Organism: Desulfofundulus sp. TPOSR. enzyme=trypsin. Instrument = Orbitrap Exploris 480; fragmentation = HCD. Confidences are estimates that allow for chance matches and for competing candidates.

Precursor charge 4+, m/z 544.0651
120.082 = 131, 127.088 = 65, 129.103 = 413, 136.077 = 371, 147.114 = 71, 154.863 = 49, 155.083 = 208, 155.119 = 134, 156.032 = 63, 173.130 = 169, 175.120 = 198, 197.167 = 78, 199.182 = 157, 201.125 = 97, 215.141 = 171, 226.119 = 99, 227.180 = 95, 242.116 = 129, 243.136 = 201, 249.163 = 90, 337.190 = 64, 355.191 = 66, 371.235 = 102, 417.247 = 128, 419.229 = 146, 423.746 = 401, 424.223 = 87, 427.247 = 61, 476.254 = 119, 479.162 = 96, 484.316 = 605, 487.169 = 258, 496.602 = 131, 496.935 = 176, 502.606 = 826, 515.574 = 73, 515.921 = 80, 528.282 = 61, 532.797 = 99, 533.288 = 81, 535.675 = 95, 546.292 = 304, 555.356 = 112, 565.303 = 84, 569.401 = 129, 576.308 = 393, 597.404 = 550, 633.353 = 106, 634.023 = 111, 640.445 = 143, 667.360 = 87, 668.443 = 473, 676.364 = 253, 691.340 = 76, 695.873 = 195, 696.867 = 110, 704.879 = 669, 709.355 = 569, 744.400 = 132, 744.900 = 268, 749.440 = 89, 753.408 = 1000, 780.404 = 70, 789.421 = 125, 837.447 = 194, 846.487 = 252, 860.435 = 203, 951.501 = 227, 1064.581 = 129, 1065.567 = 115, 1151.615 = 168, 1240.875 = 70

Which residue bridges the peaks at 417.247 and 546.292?
The observed gap, 129.045, agrees with the residue mass of glutamate (E), 129.043.

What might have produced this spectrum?
* KIEIIAPGSLSLNKYEIER, probability 99%

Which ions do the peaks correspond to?
internal-PG-CO (127.09) | immonium Y (136.08) | internal-PG (155.08) | internal-SL-CO (173.13) | y1 (175.12) | internal-SL (201.13) | internal-IE-CO (215.14) | internal-APG (226.12) | internal-PGS (242.12) | internal-IE (243.14) | b3 (371.24) | y3 (417.25) | y6^2 (419.23) | y7^2 (476.25) | b4 (484.32) | y13^3 (502.61) | y4-H2O (528.28) | y8^2 (532.80) | y4 (546.29) | y9^2 (576.31) | b5 (597.40) | a6 (640.45) | y11-H2O^2 (667.36) | b6 (668.44) | y11^2 (676.36) | y5-H2O (691.34) | y12-H2O^2 (695.87) | y12^2 (704.88) | y5 (709.36) | y13-H2O^2 (744.40) | y13-NH3^2 (744.90) | y13^2 (753.41) | y14-NH3^2 (780.40) | y6 (837.45) | y7 (951.50) | y8 (1064.58) | y9 (1151.62)

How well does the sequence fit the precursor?
The calculated m/z equals 544.0611; accordingly, the error equals +7.3 ppm.

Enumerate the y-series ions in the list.
y1, y3, y4, y5, y6, y7, y8, y9, y11, y12 and y13.

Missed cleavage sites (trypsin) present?
2, after K1 and K14.

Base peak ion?
The ion y13^2 accounts for m/z 753.408: the last 13 residues (PGSLSLNKYEIER), charge 2+.